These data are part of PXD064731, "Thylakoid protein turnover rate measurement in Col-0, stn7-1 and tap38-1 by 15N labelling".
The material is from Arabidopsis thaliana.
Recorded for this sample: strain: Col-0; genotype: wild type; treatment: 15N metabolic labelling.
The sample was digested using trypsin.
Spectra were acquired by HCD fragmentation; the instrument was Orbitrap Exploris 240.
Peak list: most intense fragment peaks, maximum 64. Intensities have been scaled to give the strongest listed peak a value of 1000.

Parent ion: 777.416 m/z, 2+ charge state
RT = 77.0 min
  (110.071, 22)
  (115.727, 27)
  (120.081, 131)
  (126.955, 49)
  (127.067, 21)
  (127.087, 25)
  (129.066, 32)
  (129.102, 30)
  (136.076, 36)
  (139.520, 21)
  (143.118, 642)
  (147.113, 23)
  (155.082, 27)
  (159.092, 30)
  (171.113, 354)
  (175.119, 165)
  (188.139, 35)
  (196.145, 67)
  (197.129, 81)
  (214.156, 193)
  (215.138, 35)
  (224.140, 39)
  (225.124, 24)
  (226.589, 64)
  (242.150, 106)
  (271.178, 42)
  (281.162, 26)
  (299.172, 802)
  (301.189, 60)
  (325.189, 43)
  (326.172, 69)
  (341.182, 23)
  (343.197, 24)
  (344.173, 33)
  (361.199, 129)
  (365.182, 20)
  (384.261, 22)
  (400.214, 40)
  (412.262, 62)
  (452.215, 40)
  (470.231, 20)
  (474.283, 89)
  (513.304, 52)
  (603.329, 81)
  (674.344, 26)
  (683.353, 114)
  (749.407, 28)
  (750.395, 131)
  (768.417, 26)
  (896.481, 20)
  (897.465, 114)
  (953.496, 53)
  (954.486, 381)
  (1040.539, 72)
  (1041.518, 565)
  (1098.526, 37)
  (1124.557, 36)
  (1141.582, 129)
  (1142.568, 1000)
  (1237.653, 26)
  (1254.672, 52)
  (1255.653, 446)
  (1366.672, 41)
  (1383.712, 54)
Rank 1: GIQITSGFFQ[Deamidated]IWR (high)
Mods: deamidation on Q10
Monoisotopic mass: 1552.8038 Da
Explained intensity: 81%
Bonds covered: 11 of 12
Residues the ladder does not order: G1-I2
Annotated peaks: 120.081 -> imm(F) | 143.118 -> a2 | 159.092 -> imm(W) | 171.113 -> b2 | 175.119 -> y1 | 197.129 -> int IT-H2O | 214.156 -> int IQ-CO | 215.138 -> int IT | 242.150 -> int IQ | 271.178 -> a3 | 281.162 -> b3-H2O | 299.172 -> b3 | 325.189 -> int QIT-H2O | 343.197 -> int QIT | 344.173 -> y2-NH3 | 361.199 -> y2 | 474.283 -> y3 | 513.304 -> b5 | 603.329 -> y4 | 683.353 -> y11-H2O^2+ | 750.395 -> y5 | 897.465 -> y6 | 954.486 -> y7 | 1041.518 -> y8 | 1124.557 -> y9-H2O | 1142.568 -> y9 | 1255.653 -> y10 | 1366.672 -> y11-NH3 | 1383.712 -> y11